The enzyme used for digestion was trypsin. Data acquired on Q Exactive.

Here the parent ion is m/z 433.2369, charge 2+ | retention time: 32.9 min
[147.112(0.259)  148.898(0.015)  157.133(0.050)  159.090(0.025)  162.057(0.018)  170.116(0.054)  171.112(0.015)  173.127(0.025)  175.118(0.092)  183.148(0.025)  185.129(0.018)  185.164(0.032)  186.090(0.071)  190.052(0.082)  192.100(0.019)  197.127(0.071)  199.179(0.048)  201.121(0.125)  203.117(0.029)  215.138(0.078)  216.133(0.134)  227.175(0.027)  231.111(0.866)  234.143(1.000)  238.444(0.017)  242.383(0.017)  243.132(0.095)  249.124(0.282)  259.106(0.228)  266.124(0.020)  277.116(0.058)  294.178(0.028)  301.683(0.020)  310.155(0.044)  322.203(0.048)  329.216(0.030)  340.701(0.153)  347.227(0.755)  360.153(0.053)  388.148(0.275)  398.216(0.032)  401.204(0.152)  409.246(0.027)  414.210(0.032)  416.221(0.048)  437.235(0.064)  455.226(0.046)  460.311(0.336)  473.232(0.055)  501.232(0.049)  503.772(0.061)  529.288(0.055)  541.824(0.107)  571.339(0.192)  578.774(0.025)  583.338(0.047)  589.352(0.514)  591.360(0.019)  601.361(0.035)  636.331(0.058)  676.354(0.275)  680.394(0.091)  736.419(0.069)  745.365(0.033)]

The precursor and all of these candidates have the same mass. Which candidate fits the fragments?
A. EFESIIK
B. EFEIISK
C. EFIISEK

B, sequence EFEIISK. Matched fragment ions of the b and y series: 5 for A, 7 for B and 4 for C.

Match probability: 0.99
Marked peaks:
y1: 147.112
internal IS-28: 173.127
internal II-28: 199.179
internal IS: 201.121
internal EI-28: 215.138
y2-18: 216.133
internal II: 227.175
y2: 234.143
internal EI: 243.132
a2: 249.124
b2-18: 259.106
b2: 277.116
y3-18: 329.216
y3: 347.227
b3-18: 388.148
y4: 460.311
b4-18: 501.232
y5-18: 571.339
y5: 589.352
y6: 736.419